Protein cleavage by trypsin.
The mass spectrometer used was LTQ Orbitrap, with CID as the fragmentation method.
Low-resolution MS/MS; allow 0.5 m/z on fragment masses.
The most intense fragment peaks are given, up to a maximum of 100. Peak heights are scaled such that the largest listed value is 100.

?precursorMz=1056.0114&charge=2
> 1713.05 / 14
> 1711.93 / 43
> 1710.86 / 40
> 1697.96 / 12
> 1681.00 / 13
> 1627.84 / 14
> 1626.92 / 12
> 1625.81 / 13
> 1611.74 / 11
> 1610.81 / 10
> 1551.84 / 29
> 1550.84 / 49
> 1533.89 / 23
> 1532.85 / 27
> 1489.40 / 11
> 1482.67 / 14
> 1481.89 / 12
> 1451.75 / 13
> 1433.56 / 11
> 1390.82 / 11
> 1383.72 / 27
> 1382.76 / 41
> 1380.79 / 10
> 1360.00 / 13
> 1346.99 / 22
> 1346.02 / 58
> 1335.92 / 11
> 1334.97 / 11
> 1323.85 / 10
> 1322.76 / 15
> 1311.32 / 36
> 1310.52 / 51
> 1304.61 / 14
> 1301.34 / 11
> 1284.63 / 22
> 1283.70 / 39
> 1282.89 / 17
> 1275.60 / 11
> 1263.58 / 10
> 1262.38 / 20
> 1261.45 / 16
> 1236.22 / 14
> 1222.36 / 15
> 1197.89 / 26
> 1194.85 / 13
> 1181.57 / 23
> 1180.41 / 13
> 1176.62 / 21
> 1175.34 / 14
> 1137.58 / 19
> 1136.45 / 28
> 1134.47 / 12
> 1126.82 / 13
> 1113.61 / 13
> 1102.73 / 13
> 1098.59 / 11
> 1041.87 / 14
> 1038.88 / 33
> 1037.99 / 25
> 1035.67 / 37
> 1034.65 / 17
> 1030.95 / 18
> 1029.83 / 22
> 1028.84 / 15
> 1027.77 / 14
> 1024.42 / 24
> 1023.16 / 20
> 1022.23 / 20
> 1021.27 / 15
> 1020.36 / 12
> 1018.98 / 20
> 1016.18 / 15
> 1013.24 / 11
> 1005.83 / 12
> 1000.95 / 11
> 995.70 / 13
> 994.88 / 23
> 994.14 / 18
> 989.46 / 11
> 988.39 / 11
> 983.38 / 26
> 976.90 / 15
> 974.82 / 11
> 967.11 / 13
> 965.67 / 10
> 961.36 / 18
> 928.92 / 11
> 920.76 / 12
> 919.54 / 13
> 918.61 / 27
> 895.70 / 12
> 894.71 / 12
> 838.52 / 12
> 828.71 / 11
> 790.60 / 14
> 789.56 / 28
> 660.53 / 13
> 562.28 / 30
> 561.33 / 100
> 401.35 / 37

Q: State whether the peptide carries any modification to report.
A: Yes, the peptide is modified: oxidation on M10 and carbamidomethylation on C16.

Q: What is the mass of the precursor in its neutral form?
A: 2110.008 Da, obtained as 2 × (m/z − 1.00728).

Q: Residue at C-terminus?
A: Arginine, symbol R.

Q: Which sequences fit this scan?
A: TTLVAGSVVM(ox)AFEEVC(cam)PER
Probability correct: 99%

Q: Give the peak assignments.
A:
401.35,y3
561.33,y4
562.28,y4 M+1
660.53,y5
789.56,y6
790.60,y6 M+1
828.71,b9
918.61,y7
919.54,y7 M+1
1005.83,y18²⁺
1136.45,y9
1137.58,y9 M+1
1283.70,y10
1284.63,y10 M+1
1322.76,b13
1323.85,b13 M+1
1382.76,y11
1383.72,y11 M+1
1451.75,b14
1481.89,y12
1532.85,b15-H2O
1533.89,b15-H2O M+1
1550.84,b15
1551.84,b15 M+1
1625.81,y14
1626.92,y14 M+1
1710.86,b16
1711.93,b16 M+1

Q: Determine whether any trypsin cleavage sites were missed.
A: Zero.

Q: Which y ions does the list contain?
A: y3, y4, y5, y6, y7, y9, y10, y11, y12, y14 and y18.

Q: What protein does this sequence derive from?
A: AP-3 complex subunit beta-2 (Ap3b2, Q9JME5), residues 195 to 213.